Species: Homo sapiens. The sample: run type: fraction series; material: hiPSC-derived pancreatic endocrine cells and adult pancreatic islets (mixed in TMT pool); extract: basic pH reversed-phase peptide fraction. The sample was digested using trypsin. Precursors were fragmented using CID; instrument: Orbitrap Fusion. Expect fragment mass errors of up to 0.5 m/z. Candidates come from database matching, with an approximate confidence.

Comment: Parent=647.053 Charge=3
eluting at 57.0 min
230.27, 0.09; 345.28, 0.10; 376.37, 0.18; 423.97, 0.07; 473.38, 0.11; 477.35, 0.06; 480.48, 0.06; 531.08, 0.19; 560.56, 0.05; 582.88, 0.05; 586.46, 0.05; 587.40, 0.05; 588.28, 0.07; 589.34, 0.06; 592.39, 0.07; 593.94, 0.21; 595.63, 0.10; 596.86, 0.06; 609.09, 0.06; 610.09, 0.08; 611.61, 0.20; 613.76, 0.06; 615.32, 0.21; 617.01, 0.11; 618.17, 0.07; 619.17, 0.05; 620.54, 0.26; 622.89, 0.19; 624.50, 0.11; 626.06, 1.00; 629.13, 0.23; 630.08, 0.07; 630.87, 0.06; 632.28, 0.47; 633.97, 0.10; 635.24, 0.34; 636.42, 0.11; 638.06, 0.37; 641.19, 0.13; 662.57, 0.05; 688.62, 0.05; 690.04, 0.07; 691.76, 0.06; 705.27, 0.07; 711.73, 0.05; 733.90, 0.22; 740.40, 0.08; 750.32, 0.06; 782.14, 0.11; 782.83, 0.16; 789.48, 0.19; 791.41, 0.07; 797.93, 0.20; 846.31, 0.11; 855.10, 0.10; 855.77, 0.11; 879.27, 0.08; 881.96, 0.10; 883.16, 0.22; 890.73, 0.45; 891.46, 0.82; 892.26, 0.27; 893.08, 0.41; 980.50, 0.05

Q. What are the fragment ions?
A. 733.90 is y8++ or y2, 797.93 is y9++, 531.08 is y5++, 376.37 is y1, 782.83 is b9++, 641.19 is prec-H2O+++, 473.38 is b2, 345.28 is b1, 595.63 is y6++, 423.97 is y3++, 750.32 is b4, 480.48 is y4++, 980.50 is b6

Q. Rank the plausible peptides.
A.
1. [+229.1629]-DQYNETLLK[+229.1629]K[+229.1629] - confident